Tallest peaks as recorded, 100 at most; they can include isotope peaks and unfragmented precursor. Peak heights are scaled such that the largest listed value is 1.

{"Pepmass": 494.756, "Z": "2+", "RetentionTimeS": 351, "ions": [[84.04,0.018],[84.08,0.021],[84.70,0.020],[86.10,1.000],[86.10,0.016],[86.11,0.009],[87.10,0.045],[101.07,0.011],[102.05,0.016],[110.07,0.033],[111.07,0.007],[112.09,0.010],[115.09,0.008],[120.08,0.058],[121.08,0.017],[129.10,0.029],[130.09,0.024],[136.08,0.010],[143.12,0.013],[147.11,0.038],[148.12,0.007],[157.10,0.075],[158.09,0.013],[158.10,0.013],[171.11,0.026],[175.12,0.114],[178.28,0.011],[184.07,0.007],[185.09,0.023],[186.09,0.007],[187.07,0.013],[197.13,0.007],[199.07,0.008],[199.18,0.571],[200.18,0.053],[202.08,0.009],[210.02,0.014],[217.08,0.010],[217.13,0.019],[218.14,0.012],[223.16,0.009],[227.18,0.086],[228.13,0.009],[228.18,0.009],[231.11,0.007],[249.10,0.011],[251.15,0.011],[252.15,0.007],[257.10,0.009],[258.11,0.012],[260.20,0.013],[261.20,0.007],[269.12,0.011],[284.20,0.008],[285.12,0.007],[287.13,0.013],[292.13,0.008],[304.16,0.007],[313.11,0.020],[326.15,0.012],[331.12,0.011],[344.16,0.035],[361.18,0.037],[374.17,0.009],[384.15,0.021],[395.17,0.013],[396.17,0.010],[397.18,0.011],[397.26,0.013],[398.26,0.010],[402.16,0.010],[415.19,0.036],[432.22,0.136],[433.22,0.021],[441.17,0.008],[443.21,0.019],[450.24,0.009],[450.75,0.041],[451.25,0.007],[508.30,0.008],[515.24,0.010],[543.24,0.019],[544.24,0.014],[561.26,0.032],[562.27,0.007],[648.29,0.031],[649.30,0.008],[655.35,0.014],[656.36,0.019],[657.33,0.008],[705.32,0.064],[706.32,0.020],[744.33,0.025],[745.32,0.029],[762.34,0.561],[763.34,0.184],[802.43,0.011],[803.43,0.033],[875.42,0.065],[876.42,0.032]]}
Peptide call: LLGGSEAGER
Chance of being right: 0.99
Molecular formula: C40H69N13O16; Calculated monoisotopic mass: 987.4985 Da; Bond coverage: 9 of 9; Protein: Neurosecretory protein VGF (VGF, O15240); Taxon: Homo sapiens; Termini: one end was not made by the enzyme
What each peak is:
84.04 imm. E-H2O
86.10 imm. L/I
87.10 imm. L/I M+1
102.05 imm. E
112.09 imm. R-NH3
143.12 internal LG-CO
158.09 y(1)-NH3
171.11 internal LG
175.12 y(1)
184.07 internal GGS-H2O
187.07 internal GE
199.07 internal SE-H2O
199.18 a(2)
200.18 a(2) M+1
202.08 internal GGS
217.08 internal SE
227.18 b(2)
228.13 internal LGG
228.18 b(2) M+1
258.11 internal EAG
284.20 b(3)
287.13 y(2)-NH3
304.16 y(2)
331.12 internal GGSE
344.16 y(3)-NH3
361.18 y(3)
415.19 y(4)-NH3
432.22 y(4)
433.22 y(4) M+1
561.26 y(5)
562.27 y(5) M+1
648.29 y(6)
649.30 y(6) M+1
705.32 y(7)
706.32 y(7) M+1
744.33 y(8)-H2O
745.32 y(8)-NH3
762.34 y(8)
763.34 y(8) M+1
875.42 y(9)
876.42 y(9) M+1

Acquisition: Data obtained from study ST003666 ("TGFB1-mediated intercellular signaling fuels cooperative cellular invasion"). Species of origin: Homo sapiens. The sample: material: conditioned medium; strain: leader subpopulation. The digestion used trypsin. Instrument: Thermo Orbitrap Fusion Lumos Tribrid; fragmentation: HCD.